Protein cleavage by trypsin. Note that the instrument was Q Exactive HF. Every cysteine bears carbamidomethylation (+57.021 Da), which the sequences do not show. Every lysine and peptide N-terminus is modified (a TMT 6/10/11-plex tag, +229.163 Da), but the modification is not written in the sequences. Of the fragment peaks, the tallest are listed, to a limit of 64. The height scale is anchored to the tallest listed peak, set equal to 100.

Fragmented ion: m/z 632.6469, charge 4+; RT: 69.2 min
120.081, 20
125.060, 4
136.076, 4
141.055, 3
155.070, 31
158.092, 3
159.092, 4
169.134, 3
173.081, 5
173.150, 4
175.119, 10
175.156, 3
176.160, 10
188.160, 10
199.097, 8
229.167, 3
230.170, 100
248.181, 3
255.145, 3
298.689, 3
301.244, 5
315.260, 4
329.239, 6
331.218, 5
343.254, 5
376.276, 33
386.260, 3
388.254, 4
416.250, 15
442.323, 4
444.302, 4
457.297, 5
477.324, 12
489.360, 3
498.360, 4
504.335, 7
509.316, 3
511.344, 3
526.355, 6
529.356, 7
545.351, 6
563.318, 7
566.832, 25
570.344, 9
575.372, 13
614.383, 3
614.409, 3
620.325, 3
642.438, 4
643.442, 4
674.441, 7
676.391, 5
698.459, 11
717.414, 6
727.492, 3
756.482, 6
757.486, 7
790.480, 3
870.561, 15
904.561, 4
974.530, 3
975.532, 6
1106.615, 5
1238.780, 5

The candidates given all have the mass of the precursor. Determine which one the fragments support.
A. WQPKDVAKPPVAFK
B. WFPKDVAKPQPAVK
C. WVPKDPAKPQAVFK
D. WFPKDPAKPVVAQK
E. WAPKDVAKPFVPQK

Option D. Series b and y, matched ions: 2 for A, 7 for B, 2 for C, 11 for D and 3 for E.

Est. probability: 99%
Marked peaks: 376.276 y1 | 504.335 y2 | 575.372 y3 | 674.441 y4 | 870.561 y6 | 614.409 y7²⁺ | 698.459 y9²⁺ | 416.250 b1 | 563.318 b2 | 509.316 b4²⁺ | 566.832 b5²⁺ | 756.482 y5-NH3 | 388.254 a1 | 526.355 PAK internal | 570.344 PKD internal | 717.414 FPKD internal | 120.081 immonium F | 159.092 immonium W | 230.170 whole tag